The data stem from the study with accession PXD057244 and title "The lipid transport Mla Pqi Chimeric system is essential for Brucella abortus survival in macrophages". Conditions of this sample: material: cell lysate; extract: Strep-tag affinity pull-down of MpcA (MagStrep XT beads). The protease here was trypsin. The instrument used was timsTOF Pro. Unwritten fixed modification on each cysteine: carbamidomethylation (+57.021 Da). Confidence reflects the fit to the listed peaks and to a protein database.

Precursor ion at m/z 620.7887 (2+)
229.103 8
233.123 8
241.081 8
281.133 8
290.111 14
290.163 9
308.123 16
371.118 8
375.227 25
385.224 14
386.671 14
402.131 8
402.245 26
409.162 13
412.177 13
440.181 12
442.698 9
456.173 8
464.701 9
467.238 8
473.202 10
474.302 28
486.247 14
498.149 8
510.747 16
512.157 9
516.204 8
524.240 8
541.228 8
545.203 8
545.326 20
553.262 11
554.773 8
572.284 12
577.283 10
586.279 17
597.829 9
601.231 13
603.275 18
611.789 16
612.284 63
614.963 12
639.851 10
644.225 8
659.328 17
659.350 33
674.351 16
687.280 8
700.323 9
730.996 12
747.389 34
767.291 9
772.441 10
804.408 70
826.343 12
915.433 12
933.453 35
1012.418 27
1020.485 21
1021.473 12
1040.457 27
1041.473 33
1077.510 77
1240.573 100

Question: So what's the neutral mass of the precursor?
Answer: 1239.563 Da, obtained as 2 × (m/z − 1.00728).

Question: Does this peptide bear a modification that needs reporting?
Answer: No, none to report.

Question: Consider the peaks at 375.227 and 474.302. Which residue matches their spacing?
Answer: Gap: 99.075 | Match: valine (V) | Residue mass: 99.068

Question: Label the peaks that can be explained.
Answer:
375.227,y3 +LDK
474.302,y4 +V
545.326,y5 +A
747.389,y7 +SD
804.408,y8 +G
933.453,y9 +E
467.238,y9²⁺
1020.485,y10 +S
510.747,y10²⁺
1077.510,y11 +G
308.123,b3 +YGS
767.291,b8
915.433,y9-H2O
290.111,b3-H2O
611.789,precursor-H2O²⁺
612.284,precursor-NH3²⁺
1240.573,precursor

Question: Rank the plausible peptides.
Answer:
1. YGSEGSDAVLDK (confidence 99%)

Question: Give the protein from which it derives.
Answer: Transcription-repair-coupling factor (mfd, Q577X8), residues 558 to 569.

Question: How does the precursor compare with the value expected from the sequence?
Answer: The m/z calculates to 620.7882, so the error is +0.8 ppm.